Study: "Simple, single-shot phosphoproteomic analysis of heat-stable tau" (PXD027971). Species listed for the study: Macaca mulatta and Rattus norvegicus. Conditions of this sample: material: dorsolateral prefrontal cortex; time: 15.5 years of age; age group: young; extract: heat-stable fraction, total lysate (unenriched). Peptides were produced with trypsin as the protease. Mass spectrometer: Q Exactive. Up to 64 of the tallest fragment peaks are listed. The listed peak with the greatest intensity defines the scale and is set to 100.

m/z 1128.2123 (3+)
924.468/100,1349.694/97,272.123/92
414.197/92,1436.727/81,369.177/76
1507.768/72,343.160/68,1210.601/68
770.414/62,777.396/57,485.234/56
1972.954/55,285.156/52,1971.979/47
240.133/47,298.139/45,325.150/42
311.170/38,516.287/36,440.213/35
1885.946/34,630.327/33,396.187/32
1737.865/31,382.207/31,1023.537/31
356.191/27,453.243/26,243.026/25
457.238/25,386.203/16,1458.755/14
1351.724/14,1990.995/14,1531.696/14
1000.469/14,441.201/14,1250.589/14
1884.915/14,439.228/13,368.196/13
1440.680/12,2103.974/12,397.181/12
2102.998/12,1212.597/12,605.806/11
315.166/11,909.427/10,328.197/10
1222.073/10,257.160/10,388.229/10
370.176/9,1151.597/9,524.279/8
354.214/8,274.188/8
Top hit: AEAAAAPAAAAGPNQMSFTFASPTQVFFNGANVR - strong
Modifications: none
Calculated mass: 3381.6201 Da
Precursor mass error: -1.5 ppm
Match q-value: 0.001
Species: Macaca mulatta
Peptide ends: one end was not made by the enzyme
Residues the ladder does not order: A1-A3, P7-F20, P23-T24, G30-A31, V33-R34
Peak assignments: int AAP 240.133, y2-NH3 257.160, b3 272.123, y2 274.188, int ANV 285.156, int AAAP 311.170, a4 315.166, b4-H2O 325.150, b4 343.160, int PAAAA 382.207, a5 386.203, y3 388.229, b5-H2O 396.187, int GPNQ 397.181, b5 414.197, int PAAAAG 439.228, a6 457.238, b6 485.234, y5 516.287, y6 630.327, y7 777.396, y8 924.468, y9 1023.537, y10 1151.597, y22-NH3^2 1222.073, y23-NH3^2 1250.589, y12 1349.694, y13 1436.727, y28-H2O^2 1440.680, y14 1507.768, y16-H2O 1737.865, y17-H2O 1884.915, y18-H2O 1971.979, y18-NH3 1972.954, y19-H2O 2102.998, y19-NH3 2103.974